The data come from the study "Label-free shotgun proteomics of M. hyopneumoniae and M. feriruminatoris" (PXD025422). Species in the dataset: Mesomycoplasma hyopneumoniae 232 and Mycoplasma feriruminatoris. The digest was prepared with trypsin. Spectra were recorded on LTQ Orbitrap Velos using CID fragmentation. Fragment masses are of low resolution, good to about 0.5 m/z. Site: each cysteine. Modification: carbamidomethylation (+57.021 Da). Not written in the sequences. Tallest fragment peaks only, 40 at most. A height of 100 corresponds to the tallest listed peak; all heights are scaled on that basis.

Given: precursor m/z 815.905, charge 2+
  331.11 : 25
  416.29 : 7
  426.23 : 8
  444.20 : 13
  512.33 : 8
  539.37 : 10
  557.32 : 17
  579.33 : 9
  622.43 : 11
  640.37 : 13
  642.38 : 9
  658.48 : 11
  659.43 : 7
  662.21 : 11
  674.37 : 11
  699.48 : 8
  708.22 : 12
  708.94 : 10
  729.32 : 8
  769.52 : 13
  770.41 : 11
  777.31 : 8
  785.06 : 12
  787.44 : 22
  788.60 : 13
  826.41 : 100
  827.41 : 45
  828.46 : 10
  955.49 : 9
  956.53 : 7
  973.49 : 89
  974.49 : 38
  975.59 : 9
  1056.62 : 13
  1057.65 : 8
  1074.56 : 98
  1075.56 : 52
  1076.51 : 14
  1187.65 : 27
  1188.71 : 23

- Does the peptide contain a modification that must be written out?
  No.

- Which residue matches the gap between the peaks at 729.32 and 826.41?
  gap=97.09; residue=proline (P); residue mass=97.05

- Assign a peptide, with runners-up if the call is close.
  SQDLLTFPSQEHTK - almost certain

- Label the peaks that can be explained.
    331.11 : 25 [b3]
  416.29 : 7 [a4]
  426.23 : 8 [b4-H2O]
  444.20 : 13 [b4]
  512.33 : 8 [?]
  539.37 : 10 [b5-H2O]
  557.32 : 17 [b5]
  579.33 : 9 [?]
  622.43 : 11 [?]
  640.37 : 13 [b6-H2O]
  642.38 : 9 [y5]
  658.48 : 11 [b6]
  659.43 : 7 [?]
  662.21 : 11 [?]
  674.37 : 11 [?]
  699.48 : 8 [y12-H2O++]
  708.22 : 12 [?]
  708.94 : 10 [?]
  729.32 : 8 [y6]
  769.52 : 13 [?]
  770.41 : 11 [?]
  777.31 : 8 [a7]
  785.06 : 12 [?]
  787.44 : 22 [b7-H2O]
  788.60 : 13 [b7-H2O isotope]
  826.41 : 100 [y7]
  827.41 : 45 [y7 isotope]
  828.46 : 10 [?]
  955.49 : 9 [y8-H2O]
  956.53 : 7 [?]
  973.49 : 89 [y8]
  974.49 : 38 [y8 isotope]
  975.59 : 9 [?]
  1056.62 : 13 [y9-H2O]
  1057.65 : 8 [y9-H2O isotope]
  1074.56 : 98 [y9]
  1075.56 : 52 [y9 isotope]
  1076.51 : 14 [?]
  1187.65 : 27 [y10]
  1188.71 : 23 [y10 isotope]

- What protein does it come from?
  Phenylalanine--tRNA ligase beta subunit (pheT, Q601U6, Mesomycoplasma hyopneumoniae), residues 507 to 520.

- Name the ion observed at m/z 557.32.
  For m/z 557.32, the assignment is b5: the first 5 residues (SQDLL), charge 1+.

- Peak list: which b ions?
  b3, b4, b5 and b6.